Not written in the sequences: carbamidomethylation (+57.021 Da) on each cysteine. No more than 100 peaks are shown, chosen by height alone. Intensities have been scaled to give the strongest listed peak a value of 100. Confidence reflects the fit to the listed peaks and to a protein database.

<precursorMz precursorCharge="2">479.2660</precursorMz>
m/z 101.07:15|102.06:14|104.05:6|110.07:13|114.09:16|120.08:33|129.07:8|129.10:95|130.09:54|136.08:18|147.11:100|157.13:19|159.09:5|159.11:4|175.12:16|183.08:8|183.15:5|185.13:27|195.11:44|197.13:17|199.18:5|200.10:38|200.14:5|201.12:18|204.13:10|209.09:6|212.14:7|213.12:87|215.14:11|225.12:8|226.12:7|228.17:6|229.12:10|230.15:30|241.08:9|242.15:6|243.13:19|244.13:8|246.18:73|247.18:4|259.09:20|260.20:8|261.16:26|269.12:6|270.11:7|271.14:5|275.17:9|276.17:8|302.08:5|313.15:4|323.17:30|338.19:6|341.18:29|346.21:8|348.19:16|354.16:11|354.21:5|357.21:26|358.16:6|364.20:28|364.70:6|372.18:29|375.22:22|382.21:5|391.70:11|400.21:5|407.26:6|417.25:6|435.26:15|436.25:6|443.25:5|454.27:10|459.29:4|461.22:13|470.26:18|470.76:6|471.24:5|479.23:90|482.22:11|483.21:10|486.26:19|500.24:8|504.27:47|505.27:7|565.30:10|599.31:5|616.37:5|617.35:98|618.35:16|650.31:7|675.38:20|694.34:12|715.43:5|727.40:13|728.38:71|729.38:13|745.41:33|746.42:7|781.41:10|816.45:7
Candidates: {"[+27.9949]-IAQLEEVK": "85%"}
PTMs: formylation on the N-terminus; Formula: C42H72N10O15; Precursor mass error: -0.4 ppm; Matched intensity: 68%; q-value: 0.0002; Species: Mus musculus; Stretches of unproven order: none
Explained peaks: immonium Q 101.07, immonium E 102.06, a(1) 114.09, y(1)-H2O 129.10, y(1)-NH3 130.09, y(1) 147.11, a(2) 185.13, b(2)-H2O 195.11, internal AQ 200.10, internal EV-CO 201.12, b(2) 213.12, internal LE-CO 215.14, internal LE-H2O 225.12, y(2)-H2O 228.17, internal EV 229.12, internal EE-H2O 241.08, internal QL 242.15, internal LE 243.13, y(2) 246.18, y(2) isotope 247.18, internal EE 259.09, b(3)-H2O 323.17, b(3) 341.18, internal LEE-H2O 354.16, y(3)-H2O 357.21, internal EEV 358.16, y(6)-H2O++ 364.20, y(6)-H2O++ isotope 364.70, internal LEE 372.18, y(3) 375.22, y(7)-NH3++ 400.21, b(4)-H2O 436.25, b(4) 454.27, prec-H2O++ 470.26, internal LEEV 471.24, y(4)-H2O 486.26, internal QLEE 500.24, y(4) 504.27, y(4) isotope 505.27, b(5)-H2O 565.30, y(5) 617.35, y(5) isotope 618.35, b(6)-H2O 694.34, y(6)-H2O 727.40, y(6)-NH3 728.38, y(6)-NH3 isotope 729.38, y(6) 745.41, y(7) 816.45

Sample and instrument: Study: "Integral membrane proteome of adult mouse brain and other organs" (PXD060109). organism=Mus musculus. Sample conditions: genotype: wild type; material: skeletal muscle; extract: integral membrane fraction (carbonate-extracted); time: adult. The sample was digested using trypsin.